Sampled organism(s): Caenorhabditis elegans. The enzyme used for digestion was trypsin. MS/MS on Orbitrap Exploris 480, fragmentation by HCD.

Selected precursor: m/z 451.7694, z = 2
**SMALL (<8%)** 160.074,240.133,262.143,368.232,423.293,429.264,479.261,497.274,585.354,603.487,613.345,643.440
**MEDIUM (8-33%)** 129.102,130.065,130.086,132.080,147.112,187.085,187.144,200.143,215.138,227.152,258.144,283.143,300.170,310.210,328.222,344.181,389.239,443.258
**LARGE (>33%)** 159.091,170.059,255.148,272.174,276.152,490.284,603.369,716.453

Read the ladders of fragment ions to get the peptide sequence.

The precursor ion at m/z 451.7694 carries charge 2+, so its neutral mass is 901.524 Da.

y ladder (C-terminus first), start = water + proton (19.018):
y1 147.112: +128.094 = K
y2 276.152: +129.040 = E
y3 389.239: +113.087 = L/I
y4 490.284: +101.045 = T
y5 603.369: +113.085 = L/I
y6 716.453: +113.084 = L/I
What remains between the final y ion and the whole peptide (MH+)? 186.08 = W

The peptide assignment is WLITIEK, for which the calculated mass is 901.527 Da. Note that the steps do not separate L from I.

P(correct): 0.99
Labelled peaks: imm. W (159.091); y5 (603.369); a2 (272.174); y6 (716.453); y4 (490.284); y2 (276.152); precursor-NH3++ (443.258); y1 (147.112); b2 (300.170); y2-H2O (258.144); y3 (389.239); internal-IT (215.138); y1-H2O (129.102); internal-LIT-H2O (310.210); y1-NH3 (130.086); internal-TIE (344.181); internal-LIT (328.222); internal-IT-CO (187.144); y5-H2O (585.354)